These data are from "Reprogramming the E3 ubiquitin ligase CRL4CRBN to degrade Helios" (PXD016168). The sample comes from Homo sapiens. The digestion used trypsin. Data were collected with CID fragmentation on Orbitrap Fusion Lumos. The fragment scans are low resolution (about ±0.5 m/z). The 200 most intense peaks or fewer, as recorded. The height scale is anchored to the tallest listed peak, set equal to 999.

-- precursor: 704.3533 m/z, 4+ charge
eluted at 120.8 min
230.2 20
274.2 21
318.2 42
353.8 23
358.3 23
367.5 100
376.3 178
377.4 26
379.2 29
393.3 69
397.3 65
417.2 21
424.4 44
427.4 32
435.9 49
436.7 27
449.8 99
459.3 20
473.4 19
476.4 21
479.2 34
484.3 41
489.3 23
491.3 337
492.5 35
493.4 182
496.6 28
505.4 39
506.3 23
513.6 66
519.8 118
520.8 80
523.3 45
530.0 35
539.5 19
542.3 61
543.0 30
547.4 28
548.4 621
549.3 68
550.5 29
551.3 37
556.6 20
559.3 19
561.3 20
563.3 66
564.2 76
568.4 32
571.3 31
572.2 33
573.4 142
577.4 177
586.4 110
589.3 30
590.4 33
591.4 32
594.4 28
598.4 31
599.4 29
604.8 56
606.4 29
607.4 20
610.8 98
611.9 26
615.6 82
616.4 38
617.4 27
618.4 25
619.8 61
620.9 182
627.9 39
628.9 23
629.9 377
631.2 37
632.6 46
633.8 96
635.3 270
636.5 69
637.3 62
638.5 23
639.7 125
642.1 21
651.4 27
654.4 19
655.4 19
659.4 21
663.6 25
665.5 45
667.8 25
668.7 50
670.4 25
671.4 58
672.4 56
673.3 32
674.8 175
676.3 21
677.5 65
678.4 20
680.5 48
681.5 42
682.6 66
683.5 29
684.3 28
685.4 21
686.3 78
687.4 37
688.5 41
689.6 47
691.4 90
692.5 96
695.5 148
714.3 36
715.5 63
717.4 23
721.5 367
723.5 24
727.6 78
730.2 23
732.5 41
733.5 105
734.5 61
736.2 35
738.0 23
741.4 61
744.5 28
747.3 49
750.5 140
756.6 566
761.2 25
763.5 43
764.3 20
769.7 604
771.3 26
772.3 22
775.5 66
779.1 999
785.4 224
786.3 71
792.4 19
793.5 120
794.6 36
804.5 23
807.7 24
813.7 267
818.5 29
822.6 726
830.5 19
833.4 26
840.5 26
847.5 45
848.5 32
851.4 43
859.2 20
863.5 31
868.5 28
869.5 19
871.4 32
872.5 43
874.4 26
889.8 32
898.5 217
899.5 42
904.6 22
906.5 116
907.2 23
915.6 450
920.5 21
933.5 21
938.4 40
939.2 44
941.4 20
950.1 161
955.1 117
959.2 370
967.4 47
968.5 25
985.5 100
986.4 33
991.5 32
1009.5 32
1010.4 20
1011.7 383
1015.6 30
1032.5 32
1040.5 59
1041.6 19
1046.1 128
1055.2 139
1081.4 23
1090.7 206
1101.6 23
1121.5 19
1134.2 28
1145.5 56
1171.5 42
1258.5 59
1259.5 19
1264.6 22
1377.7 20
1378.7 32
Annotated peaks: 376.3: y(1) +K[+229.1629] | 491.3: y(2) +D | 548.4: y(3) +G | 635.3: y(4) +S | 793.5: y(6) +SA | 906.5: y(7) +L | 779.1: y(13)²⁺ | 519.8: y(13)³⁺ | 822.6: y(14)²⁺ +S | 915.6: y(15)²⁺ +W | 610.8: y(15)³⁺ | 959.2: y(16)²⁺ +S | 639.7: y(16)³⁺ | 551.3: b(6) | 714.3: b(7) +Y | 785.4: b(8) +A | 449.8: b(9)²⁺ +I | 985.5: b(10) +S | 493.4: b(10)²⁺ | 1171.5: b(11) +W | 586.4: b(11)²⁺ | 1258.5: b(12) +S | 629.9: b(12)²⁺ | 955.1: b(18)²⁺ | 1011.7: b(19)²⁺ +L | 674.8: b(19)³⁺ | 1055.2: b(20)²⁺ +S | 1090.7: b(21)²⁺ +A | 756.6: b(22)³⁺ +S | 950.1: y(16)-H2O²⁺ | 620.9: b(12)-H2O²⁺ | 1046.1: b(20)-H2O²⁺ | 721.5: y(12)-H2O²⁺ or b(21)-H2O³⁺ | 813.7: b(24)³⁺ or y(14)-H2O²⁺ | 898.5: b(9) or b(17)²⁺ | 377.4: y(1) 13C | 492.5: y(2) 13C | 549.3: y(3) 13C | 636.5: y(4) 13C | 786.3: b(8) 13C | 794.6: y(6) 13C | 986.4: b(10) 13C | 1259.5: b(12) 13C
Top hit: AHDGGIYAISWSPDSTHLLSASGDK[+229.1629] (prob. 0.99)
PTMs: a TMT 6/10/11-plex tag on K25; Elemental formula: C121[13C]4H189N32[15N]O41; Error: +0.6 ppm; Matched intensity: 57%; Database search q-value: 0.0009; From protein: WD repeat-containing protein 1 (WDR1, O75083); Residues: 232-256; Measured neutral mass: 2813.384 Da